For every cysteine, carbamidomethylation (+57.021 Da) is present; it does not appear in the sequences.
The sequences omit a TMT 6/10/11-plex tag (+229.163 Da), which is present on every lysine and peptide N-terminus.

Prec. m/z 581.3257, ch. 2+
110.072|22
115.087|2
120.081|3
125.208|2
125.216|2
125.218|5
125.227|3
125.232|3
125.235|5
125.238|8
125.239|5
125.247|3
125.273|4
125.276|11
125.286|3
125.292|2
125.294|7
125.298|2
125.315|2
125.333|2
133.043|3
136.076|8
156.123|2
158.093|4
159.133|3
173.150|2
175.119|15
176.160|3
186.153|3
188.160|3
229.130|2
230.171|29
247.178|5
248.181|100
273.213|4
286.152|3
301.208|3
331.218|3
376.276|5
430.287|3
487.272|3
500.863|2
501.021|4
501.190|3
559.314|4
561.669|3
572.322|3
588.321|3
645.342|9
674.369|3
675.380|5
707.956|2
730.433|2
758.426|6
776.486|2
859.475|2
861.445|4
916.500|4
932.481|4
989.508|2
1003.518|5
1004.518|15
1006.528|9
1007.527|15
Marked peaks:
158.093: y1-NH3+
175.119: y1+
229.130: y2-NH3+
230.171: cleaved tag
273.213: a1+
286.152: y3-NH3+
301.208: b1+
487.272: b3+
572.322: p-H2O++
588.321: b4+
645.342: b5+
675.380: y7+
730.433: a6+
758.426: b6+
859.475: b7+
861.445: y9+
916.500: b8+
Top hit: AGETGLTGAR
Reliability: 99%
Runners-up: none in contention
Calculated mass: 1160.6352 Da; Mass error: +1.4 ppm; Share of listed intensity explained: 24%; Taxon: Gadus morhua; Precursor neutral mass: 1160.637 Da; Order taken from the database: G2-E3

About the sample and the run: Origin (species): Gadus morhua. Sample conditions: material: liver. The proteins underwent trypsin digestion. Data were collected with HCD fragmentation on Q Exactive.